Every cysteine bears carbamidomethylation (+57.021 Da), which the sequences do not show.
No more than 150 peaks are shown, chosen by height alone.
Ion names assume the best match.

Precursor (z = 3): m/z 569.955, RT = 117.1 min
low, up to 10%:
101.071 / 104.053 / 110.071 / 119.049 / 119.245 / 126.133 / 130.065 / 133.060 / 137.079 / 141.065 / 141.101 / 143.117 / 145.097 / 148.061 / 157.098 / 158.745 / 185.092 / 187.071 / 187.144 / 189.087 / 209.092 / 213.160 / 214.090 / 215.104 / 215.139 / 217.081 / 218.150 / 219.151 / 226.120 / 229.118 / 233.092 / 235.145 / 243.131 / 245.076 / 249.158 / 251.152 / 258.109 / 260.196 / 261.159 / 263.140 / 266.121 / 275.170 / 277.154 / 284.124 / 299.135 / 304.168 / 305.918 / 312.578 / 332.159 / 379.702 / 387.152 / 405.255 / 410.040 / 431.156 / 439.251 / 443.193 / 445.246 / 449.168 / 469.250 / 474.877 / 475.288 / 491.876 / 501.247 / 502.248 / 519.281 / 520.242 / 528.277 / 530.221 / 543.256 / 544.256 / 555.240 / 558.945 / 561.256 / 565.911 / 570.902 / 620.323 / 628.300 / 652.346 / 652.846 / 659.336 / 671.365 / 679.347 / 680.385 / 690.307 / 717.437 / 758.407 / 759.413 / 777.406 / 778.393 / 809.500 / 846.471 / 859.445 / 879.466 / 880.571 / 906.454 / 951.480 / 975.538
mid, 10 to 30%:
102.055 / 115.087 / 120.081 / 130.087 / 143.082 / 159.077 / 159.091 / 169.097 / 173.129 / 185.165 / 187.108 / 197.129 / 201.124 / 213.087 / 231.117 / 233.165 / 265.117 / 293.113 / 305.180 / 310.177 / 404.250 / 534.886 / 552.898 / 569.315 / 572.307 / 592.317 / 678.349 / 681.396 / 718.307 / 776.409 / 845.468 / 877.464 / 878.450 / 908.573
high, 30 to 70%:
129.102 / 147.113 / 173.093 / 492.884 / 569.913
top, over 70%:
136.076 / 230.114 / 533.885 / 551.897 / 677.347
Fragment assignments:
immonium E	102.055
a2	115.087
y1-H2O	129.102
y1-NH3	130.087
immonium Y	136.076
immonium Y+i	137.079
b2	143.082
y1	147.113
y2-NH3	201.124
y2	218.150
a3	230.114
a3+i	231.117
b3	258.109
y3	305.180
internal PAY	332.159
y8-H2O^2	379.702
b4	387.152
y4	404.250
y4+i	405.255
internal PAYL	445.246
y5	519.281
b6	555.240
y6	620.323
y13-H2O^2	652.346
y13-H2O^2+i	652.846
y7-H2O	659.336
y7	677.347
y7+i	678.349
y7+2i	679.347
a7	690.307
b7	718.307
y8-H2O	758.407
y8-H2O+i	759.413
y8	776.409
y8+i	777.406
y9-H2O	859.445
y9	877.464
Ranking: {"AADEPAYLTVGTDVSAK": "99%"}
Molecular formula: C74H118N18O28 | Theoretical neutral mass: 1706.8363 Da | Explained intensity: 42% | Bonds covered: 14 of 16 | From protein: AT-rich interactive domain-containing protein 4A (ARID4A, P29374) | Location: 3-19 | Measured neutral mass: 1706.843 Da

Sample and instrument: Organism(s): Homo sapiens. The sample: material: colorectal tissue, microdissected cells (FFPE); clinical group: adenoma. Enzyme: trypsin. Fragmented by HCD.